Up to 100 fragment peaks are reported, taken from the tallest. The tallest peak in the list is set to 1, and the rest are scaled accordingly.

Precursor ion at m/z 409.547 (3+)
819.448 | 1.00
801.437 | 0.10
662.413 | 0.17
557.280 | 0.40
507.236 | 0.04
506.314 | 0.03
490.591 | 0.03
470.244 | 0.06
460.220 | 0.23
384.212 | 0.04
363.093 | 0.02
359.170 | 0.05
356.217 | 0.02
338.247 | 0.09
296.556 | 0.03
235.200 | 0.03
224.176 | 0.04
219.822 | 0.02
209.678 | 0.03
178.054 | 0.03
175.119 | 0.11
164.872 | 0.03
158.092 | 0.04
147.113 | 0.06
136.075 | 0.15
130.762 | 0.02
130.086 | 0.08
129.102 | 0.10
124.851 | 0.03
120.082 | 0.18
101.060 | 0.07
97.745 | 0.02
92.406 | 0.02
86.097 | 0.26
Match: TPFNPLSSAHR
Estimated probability: 0.90
Alternative assignments: none in contention
Modified residues: none
Elemental formula: C54H83N17O16
Theoretical neutral mass: 1225.6204 Da
Explained intensity: 27%
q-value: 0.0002
Ions assigned: immonium L/I 86.097, immonium F 120.082, y1-NH3 158.092, y1 175.119, internal PFN 359.170, y7^2 384.212, b4 460.220, y4 470.244

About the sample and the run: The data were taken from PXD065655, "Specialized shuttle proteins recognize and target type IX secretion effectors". The biological source of the sample is Flavobacterium johnsoniae. Conditions of this sample: strain: CJ1827 (streptomycin-resistant derivative of ATCC 17061); material: cell lysate; medium: Casitone Yeast Extract (CYE); extract: anti-GFP co-immunoprecipitation after DSSO cross-linking. Proteins were proteolysed with trypsin. Instrument used: Q Exactive Plus. Fragment peaks have been charge-reduced to 1+ wherever their charge could be determined.